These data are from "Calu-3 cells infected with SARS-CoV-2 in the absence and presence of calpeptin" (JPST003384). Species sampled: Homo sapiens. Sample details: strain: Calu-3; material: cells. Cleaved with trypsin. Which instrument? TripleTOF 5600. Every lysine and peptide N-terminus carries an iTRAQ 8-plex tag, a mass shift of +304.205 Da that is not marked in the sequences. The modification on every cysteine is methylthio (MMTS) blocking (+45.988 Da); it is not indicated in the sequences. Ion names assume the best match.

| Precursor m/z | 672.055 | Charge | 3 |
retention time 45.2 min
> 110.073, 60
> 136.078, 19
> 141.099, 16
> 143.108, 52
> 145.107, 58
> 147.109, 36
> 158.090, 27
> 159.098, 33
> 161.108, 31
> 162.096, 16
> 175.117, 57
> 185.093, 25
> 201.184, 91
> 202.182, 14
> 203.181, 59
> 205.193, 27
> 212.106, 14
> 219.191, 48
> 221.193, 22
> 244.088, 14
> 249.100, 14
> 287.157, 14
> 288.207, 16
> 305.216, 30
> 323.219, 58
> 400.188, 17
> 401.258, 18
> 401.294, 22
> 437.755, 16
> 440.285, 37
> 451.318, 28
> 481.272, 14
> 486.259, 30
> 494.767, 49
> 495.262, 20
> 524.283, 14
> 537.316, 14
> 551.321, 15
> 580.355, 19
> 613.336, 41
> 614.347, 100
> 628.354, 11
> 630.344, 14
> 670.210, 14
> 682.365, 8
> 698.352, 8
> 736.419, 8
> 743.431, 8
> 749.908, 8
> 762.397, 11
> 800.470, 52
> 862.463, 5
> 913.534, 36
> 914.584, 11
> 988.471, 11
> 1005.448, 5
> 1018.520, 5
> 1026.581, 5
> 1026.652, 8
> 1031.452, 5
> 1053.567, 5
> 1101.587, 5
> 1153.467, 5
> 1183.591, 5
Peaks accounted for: 175.117: y(1), 288.207: y(2), 401.294: y(3), 743.431: y(6), 800.470: y(7), 913.534: y(8), 494.767: b(5)(2+), 158.090: y(1)-NH3, 613.336: y(5)-NH3, 486.259: b(5)-NH3(2+), 110.073: immonium H, 305.216: intact tag
Sequence: FRHENIIGINDIIR
Confidence: 0.99
Calculated mass: 2013.1426 Da | Matched intensity: 28% | Bonds covered: 7 of 13 | Protein: Mitogen-activated protein kinase 1 (MAPK1, P28482)